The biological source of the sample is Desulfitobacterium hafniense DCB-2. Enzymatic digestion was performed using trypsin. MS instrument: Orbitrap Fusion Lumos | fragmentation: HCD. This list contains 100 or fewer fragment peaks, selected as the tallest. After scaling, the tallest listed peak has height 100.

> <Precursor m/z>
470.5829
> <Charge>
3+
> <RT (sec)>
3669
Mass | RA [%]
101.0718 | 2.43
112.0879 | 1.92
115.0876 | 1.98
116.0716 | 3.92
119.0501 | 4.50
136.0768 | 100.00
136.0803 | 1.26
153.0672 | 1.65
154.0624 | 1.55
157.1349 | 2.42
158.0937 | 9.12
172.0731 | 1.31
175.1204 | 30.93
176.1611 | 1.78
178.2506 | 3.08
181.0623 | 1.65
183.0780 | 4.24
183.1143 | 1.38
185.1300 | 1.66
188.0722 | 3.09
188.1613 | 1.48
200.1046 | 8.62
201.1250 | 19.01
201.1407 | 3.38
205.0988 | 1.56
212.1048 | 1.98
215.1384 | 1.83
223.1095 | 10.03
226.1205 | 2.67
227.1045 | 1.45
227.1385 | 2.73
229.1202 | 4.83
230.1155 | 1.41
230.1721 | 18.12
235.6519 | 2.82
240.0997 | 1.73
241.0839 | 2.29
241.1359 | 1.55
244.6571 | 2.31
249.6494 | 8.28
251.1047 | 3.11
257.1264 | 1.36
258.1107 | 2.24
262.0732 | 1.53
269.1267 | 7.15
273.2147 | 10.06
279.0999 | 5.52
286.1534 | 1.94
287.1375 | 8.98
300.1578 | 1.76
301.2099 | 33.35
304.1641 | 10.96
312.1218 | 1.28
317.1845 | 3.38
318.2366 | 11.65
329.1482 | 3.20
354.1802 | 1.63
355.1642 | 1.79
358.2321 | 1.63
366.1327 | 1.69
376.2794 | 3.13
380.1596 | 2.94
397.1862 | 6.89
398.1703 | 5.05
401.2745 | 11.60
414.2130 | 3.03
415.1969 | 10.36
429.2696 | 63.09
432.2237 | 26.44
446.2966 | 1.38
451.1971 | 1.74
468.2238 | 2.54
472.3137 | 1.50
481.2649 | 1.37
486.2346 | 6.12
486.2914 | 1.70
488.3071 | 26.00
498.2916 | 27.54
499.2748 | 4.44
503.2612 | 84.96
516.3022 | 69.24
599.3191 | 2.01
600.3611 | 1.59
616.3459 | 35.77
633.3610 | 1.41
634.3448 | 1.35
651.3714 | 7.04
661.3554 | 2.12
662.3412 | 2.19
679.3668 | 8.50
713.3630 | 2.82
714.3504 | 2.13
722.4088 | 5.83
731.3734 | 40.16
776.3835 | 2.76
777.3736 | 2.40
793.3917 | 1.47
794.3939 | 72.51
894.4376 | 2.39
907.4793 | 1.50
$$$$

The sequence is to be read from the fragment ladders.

Given a precursor m/z of 470.5829 and a charge of 3+, the neutral mass equals 1408.727 Da.

y series | from C-terminus | start H2O + H+ (19.018):
y1 175.1204: +156.1026 = R
y2 304.1641: +129.0437 = E
y3 432.2237: +128.0596 = Q
y4 503.2612: +71.0375 = A
y5 616.3459: +113.0847 = L/I
y6 731.3734: +115.0275 = D
y7 894.4376: +163.0642 = Y
The whole peptide (MH+) lies 515.30 above the last y ion, matching a gap, not read here

b series | from N-terminus | start H+ (1.007):
b1 301.2099: +300.2026 = A with the terminal +229.16
b2 429.2696: +128.0597 = Q
b3 516.3022: +87.0326 = S
b4 679.3668: +163.0646 = Y
b5 794.3939: +115.0271 = D
b6 907.4793: +113.0854 = L/I

The matched peptide reads (+229.16)-AQSYDIAQER and has a calculated mass of 1408.715 Da. The ladders do not distinguish L from I.

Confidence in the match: very strong, 99%
Annotation: 101.07 [immonium Q]; 112.09 [immonium R-NH3]; 136.08 [immonium Y]; 157.13 [int(IA-CO)]; 158.09 [y1-NH3]; 175.12 [y1]; 185.13 [int(IA)]; 200.10 [int(AQ)]; 201.13 [int(DI-CO)]; 223.11 [int(SY-CO)]; 229.12 [int(DI)]; 230.12 [int(QE-CO)]; 230.17 [intact tag]; 240.10 [int(QE-H2O)]; 251.10 [int(SY)]; 258.11 [int(QE)]; 273.21 [a1]; 279.10 [int(YD)]; 286.15 [y2-H2O]; 287.14 [y2-NH3]; 300.16 [int(DIA)]; 301.21 [b1]; 304.16 [y2]; 329.15 [int(AQE)]; 366.13 [int(SYD)]; 401.27 [a2]; 414.21 [y3-H2O]; 415.20 [y3-NH3]; 429.27 [b2]; 432.22 [y3]; 486.23 [y4-NH3]; 488.31 [a3]; 498.29 [b3-H2O]; 499.27 [b3-NH3]; 503.26 [y4]; 516.30 [b3]; 599.32 [y5-NH3]; 616.35 [y5]; 651.37 [a4]; 661.36 [b4-H2O]; 662.34 [b4-NH3]; 679.37 [b4]; 713.36 [y6-H2O]; 714.35 [y6-NH3]; 731.37 [y6]; 776.38 [b5-H2O]; 777.37 [b5-NH3]; 794.39 [b5]; 894.44 [y7]; 907.48 [b6]